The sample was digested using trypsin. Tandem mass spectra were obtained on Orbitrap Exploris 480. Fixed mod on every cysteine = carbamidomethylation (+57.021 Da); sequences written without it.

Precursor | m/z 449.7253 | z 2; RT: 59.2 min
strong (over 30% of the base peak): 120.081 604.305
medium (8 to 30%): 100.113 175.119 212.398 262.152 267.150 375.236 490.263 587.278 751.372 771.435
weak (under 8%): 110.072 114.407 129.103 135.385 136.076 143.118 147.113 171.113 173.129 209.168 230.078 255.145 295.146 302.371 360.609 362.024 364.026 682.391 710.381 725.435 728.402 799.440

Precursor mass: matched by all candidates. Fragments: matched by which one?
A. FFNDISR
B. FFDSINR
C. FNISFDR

Answer: A

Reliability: 99%
Ion assignments: Imm-F = 120.081, y1 = 175.119, ND internal = 230.078, y2 = 262.152, a2 = 267.150, b2 = 295.146, y3 = 375.236, y4 = 490.263, y5-NH3 = 587.278, y5 = 604.305, y6 = 751.372